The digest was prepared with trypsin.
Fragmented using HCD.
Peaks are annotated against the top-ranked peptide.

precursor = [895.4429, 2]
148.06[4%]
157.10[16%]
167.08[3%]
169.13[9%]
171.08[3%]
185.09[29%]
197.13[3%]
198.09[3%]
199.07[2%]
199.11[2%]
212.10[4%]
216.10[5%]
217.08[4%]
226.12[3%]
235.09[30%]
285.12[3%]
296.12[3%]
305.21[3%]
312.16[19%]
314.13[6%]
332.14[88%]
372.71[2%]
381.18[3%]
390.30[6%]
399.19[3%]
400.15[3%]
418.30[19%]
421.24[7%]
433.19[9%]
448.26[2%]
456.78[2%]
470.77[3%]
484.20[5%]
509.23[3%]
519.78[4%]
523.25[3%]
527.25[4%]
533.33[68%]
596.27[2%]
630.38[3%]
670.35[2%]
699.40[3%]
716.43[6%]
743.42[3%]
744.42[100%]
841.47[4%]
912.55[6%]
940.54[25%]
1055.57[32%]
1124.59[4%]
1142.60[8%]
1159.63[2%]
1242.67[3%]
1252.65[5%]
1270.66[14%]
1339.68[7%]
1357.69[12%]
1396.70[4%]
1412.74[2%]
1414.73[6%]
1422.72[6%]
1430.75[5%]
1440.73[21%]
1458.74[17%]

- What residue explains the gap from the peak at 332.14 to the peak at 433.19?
  Subtraction gives 101.05, which matches the residue mass of threonine (T) (101.05).

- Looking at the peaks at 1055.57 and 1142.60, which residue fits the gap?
  Measured gap 87.03 versus residue mass 87.03: a match to serine (S).

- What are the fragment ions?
  148.06 = y1, 157.10 = internal PS-CO, 167.08 = internal PS-H2O, 169.13 = internal PV-CO, 185.09 = internal PS, 197.13 = internal PV, 198.09 = internal SQ-H2O, 199.11 = internal TP, 212.10 = internal PN, 216.10 = internal SQ, 217.08 = y2-H2O, 235.09 = y2, 305.21 = whole tag, 312.16 = internal PVD, 314.13 = y3-H2O, 332.14 = y3, 390.30 = a1, 399.19 = internal PVDS, 418.30 = b1, 433.19 = y4, 523.25 = internal PNPVD, 527.25 = internal PVDSQ, 533.33 = b2, 630.38 = b3, 716.43 = a4, 744.42 = b4, 841.47 = b5, 912.55 = a6, 940.54 = b6, 1055.57 = b7, 1124.59 = b8-H2O, 1142.60 = b8, 1242.67 = a9, 1252.65 = b9-H2O, 1270.66 = b9, 1339.68 = b10-H2O, 1357.69 = b10, 1430.75 = a11, 1440.73 = b11-H2O, 1458.74 = b11

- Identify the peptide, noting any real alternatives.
  (tmtpro)-IDPNPVDSQSTPSE, probability 0.99